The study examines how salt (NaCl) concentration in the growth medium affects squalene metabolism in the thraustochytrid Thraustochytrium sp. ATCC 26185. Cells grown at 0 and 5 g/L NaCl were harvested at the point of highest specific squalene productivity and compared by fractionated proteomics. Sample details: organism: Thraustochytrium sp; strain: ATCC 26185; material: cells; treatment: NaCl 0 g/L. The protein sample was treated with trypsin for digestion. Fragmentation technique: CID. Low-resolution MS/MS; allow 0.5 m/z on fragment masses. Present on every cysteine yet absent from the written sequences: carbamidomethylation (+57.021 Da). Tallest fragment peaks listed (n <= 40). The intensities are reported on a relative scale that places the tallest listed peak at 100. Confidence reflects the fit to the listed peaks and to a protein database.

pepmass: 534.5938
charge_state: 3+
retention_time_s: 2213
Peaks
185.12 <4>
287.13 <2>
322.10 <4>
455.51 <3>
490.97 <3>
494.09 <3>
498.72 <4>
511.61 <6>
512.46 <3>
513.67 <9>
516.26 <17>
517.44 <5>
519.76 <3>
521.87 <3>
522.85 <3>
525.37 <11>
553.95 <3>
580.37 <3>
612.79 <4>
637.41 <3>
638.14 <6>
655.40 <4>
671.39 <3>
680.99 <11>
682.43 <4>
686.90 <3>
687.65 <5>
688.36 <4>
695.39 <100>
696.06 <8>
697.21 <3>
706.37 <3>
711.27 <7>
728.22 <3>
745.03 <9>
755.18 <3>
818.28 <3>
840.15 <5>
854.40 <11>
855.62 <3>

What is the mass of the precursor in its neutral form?
From (m/z − 1.00728) × 3 we get 1600.760 Da.

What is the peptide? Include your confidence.
1. LVDDYSKVEACFR (confidence 0.99)

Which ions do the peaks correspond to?
* 695.39 = y11^2
* 516.26 = b9-H2O^2
* 525.37 = b9^2
* 745.03 = y12^2
* 185.12 = a2
* 682.43 = y5
* 322.10 = y2
* 498.72 = y8^2
* 580.37 = y9^2
* 455.51 = y7^2

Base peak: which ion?
That's y11^2 at m/z 695.39, in other words the last 11 residues (DDYSKVEACFR), charge 2+.

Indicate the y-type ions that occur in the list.
y2, y5, y7, y8, y9, y11 and y12.

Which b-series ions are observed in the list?
b9.